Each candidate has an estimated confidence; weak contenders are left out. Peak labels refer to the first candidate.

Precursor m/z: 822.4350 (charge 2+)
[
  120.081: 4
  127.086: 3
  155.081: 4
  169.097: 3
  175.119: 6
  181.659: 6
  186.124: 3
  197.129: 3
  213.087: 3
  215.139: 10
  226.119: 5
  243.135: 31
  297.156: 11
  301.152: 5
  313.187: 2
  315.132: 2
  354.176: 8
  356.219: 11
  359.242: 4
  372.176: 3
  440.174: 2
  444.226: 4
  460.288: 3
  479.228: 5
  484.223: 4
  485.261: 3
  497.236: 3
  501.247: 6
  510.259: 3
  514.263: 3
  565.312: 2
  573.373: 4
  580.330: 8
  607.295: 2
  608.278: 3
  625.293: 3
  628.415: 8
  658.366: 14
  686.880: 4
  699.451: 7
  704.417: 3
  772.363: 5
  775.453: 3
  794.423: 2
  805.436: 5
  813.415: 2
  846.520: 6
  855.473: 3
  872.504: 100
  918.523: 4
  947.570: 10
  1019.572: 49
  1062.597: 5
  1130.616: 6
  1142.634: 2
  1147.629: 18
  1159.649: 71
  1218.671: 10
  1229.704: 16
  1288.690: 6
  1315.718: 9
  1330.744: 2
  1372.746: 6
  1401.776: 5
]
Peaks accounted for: 175.119 (y1), 359.242 (y3), 460.288 (y4), 573.373 (y5), 704.417 (y6), 775.453 (y7), 872.504 (y8), 1019.572 (y9), 1147.629 (y10), 1218.671 (y11), 1315.718 (y12), 658.366 (y12^2), 1372.746 (y13), 686.880 (y13^2), 497.236 (b6), 625.293 (b7), 772.363 (b8), 855.473 (y8-NH3), 1130.616 (y10-NH3), 565.312 (y10-H2O^2), 479.228 (b6-H2O), 127.086 (internal-GP-CO), 155.081 (internal-GP), 169.097 (internal-PA), 197.129 (internal-LT-H2O), 215.139 (internal-LT), 226.119 (internal-GPA), 297.156 (internal-PAQ), 354.176 (internal-GPAQ), 444.226 (internal-PAQF), 120.081 (immonium F)
Proposed sequence: N(+0.98)GVGPAQFPAMLTALR
Certainty: very high, 98%
Modifications: deamidation on N1
Molecular formula: C73H118N20O21S
Calculated mass: 1642.8501 Da
Cleavages seen: 12 of 15
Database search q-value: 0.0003
Source protein: Alanine racemase (alr, P9WQA9)
Precursor neutral mass: 1642.855 Da

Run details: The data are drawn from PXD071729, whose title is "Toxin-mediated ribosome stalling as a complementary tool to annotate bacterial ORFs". The sample originates from Mycobacterium tuberculosis H37Rv. Proteolytic enzyme: trypsin. Measurements were performed with Orbitrap Eclipse as the instrument.